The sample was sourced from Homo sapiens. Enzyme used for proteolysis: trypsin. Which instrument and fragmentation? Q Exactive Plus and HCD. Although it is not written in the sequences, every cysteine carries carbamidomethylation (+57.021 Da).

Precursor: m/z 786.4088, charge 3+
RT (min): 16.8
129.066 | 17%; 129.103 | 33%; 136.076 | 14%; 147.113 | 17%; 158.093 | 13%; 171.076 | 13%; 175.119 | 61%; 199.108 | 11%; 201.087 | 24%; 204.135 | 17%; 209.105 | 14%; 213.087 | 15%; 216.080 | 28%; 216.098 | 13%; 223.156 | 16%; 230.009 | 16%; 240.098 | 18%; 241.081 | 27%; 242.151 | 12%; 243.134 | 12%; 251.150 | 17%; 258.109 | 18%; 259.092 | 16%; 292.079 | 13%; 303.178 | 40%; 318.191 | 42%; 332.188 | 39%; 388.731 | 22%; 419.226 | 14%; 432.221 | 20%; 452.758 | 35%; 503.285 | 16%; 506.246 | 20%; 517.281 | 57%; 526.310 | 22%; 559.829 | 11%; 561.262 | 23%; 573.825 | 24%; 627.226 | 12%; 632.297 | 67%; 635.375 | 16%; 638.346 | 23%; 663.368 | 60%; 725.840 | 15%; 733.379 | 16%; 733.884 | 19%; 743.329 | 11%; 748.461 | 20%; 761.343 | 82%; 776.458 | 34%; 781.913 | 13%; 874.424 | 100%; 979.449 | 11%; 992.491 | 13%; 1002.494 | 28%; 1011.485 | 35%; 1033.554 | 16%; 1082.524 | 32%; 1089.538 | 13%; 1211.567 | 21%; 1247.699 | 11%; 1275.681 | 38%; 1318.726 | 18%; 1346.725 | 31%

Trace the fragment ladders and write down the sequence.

Neutral precursor mass: 2356.205 Da, from m/z 786.4088 at charge 3+.

Reading from the C-terminal end, the y series starts at water plus a proton (19.018):
y1 175.119: +156.101 = R
y 303.178: +128.059 = a gap, perhaps Q, or A + G
y 432.221: +129.043 = E
y 561.262: +129.041 = E
y 632.297: +71.035 = A
y 761.343: +129.046 = E
y 874.424: +113.081 = L/I
y 1011.485: +137.061 = H
y 1082.524: +71.039 = A
y 1211.567: +129.043 = E
Going from the last y ion to the whole peptide (MH+): 1145.64 = an unassigned stretch

Reading the b ions from the N-terminus, with a proton (1.007) as the start:
b 526.310: +525.303 = an unassigned stretch
b 663.368: +137.058 = H
b 776.458: +113.090 = L/I
b 1033.554: +257.096 = a gap, perhaps C(+57.02) + P, or E + Q
b 1275.681: +242.127 = a gap, perhaps E + L/I, or K + N
b 1346.725: +71.044 = A

Joining the ladders at b 1033.554 and y 1211.567: 113.10 = L/I

These steps get as far as {525.303}HL{257.096}LEAHLEAEE{128.059}R, leaving the gaps open. Any L could be I.

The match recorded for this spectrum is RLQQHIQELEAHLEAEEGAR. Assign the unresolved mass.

525.303 Da is RLQQ, whose residues add up to 525.302.
257.096 Da is QE, whose residues add up to 257.101.
128.059 Da is GA, whose residues add up to 128.059.
Calculated mass 2356.188 Da; observed 2356.205 Da.

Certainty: 0.99
Peak assignments: int. GA = 129.066, y1-NH3+ = 158.093, y1+ = 175.119, int. EA = 201.087, int. AH = 209.105, int. HI-CO = 223.156, int. QE-H2O = 240.098, int. EE-H2O = 241.081, int. LQ = 242.151, int. EL = 243.134, int. HI = 251.150, int. QE = 258.109, int. EE = 259.092, y3+ = 303.178, b5++ = 332.188, b6++ = 388.731, y4+ = 432.221, b7++ = 452.758, y9++ = 506.246, b8++ = 517.281, b4+ = 526.310, y5+ = 561.262, b9++ = 573.825, y6+ = 632.297, a5+ = 635.375, b10++ = 638.346, b5+ = 663.368, b12-NH3++ = 733.884, y7-H2O+ = 743.329, a6+ = 748.461, y7+ = 761.343, b6+ = 776.458, y8+ = 874.424, y9+ = 1011.485, b8+ = 1033.554, y10+ = 1082.524, y11+ = 1211.567, b10+ = 1275.681, a11+ = 1318.726, b11+ = 1346.725